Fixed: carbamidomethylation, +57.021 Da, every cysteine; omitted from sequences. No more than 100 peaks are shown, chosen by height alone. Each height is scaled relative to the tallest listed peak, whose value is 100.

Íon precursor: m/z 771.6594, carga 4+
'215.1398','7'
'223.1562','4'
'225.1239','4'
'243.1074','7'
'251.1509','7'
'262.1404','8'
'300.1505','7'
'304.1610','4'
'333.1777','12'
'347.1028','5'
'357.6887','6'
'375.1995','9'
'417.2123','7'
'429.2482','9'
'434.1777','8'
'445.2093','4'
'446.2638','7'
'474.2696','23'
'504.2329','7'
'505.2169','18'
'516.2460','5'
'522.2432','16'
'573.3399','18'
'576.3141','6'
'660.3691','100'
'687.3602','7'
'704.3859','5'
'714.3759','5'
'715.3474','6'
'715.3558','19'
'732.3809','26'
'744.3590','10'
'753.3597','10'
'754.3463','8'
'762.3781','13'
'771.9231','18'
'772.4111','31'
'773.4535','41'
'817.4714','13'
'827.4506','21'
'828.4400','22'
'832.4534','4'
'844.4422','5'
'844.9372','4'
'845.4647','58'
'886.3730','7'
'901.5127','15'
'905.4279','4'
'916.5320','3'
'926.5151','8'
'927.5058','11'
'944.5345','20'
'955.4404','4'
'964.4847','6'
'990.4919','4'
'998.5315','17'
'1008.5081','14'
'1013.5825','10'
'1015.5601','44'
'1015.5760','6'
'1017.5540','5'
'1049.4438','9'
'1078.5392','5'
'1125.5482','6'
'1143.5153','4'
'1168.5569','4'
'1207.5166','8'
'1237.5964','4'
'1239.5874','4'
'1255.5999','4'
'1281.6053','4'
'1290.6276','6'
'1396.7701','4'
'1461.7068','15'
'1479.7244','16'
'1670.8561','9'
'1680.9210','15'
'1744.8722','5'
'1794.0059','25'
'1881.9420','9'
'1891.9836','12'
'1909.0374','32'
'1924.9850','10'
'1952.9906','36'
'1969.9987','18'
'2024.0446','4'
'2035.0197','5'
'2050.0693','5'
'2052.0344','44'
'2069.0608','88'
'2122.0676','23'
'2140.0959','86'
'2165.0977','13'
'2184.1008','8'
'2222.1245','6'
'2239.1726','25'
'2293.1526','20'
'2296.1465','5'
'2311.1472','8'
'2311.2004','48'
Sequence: QQGHAPLLVACDLQRPNAVNQLSVVAER, probability 0.99
Precursor error: -0.3 ppm | Protein match: Signal recognition particle protein (ffh, A0ABY3YXF2) | Residues: 126-153 | Taxon: Streptomyces rimosus | Order not shown by the fragments: Q1-A5, P6-L7, Q14-R15, P16-A18, E27-R28
Labelled peaks: 243.1074 internal NQ, 304.1610 y2+, 347.1028 internal ACD, 357.6887 b7-H2O++, 375.1995 y3+, 434.1777 b4-NH3+, 474.2696 y4+, 504.2329 b5-H2O+, 505.2169 b5-NH3+, 522.2432 b5+, 573.3399 y5+, 660.3691 y6+, 704.3859 a7+, 714.3759 b7-H2O+, 715.3558 b7-NH3+, 732.3809 b7+, 773.4535 y7+, 817.4714 a8+, 827.4506 b8-H2O+, 828.4400 b8-NH3+, 832.4534 y15-NH3++, 844.4422 b15++, 844.9372 b15++ M+1, 845.4647 b8+, 901.5127 y8+, 926.5151 b9-H2O+, 927.5058 b26+++, 944.5345 b9+, 1015.5601 y9+, 1015.5760 b10+, 1290.6276 b12+, 1396.7701 y13+, 1670.8561 b15-NH3+, 1680.9210 y15+, 1794.0059 y16+, 1881.9420 b17-NH3+, 1891.9836 y17-NH3+, 1909.0374 y17+, 1952.9906 b18-NH3+, 1969.9987 b18+, 2052.0344 b19-NH3+, 2069.0608 b19+, 2122.0676 y19-H2O+, 2140.0959 y19+, 2165.0977 b20-H2O+, 2222.1245 y20-NH3+, 2239.1726 y20+, 2293.1526 b21-H2O+, 2311.2004 b21+

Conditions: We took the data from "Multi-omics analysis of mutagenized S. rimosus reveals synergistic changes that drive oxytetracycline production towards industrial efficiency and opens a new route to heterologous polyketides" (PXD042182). The sample analysed here came from Streptomyces rimosus subsp. rimosus. Proteolysis was carried out with trypsin. The data come from Q Exactive HF. The peak lists were processed by MaxQuant, which moves fragments of known charge to their 1+ m/z.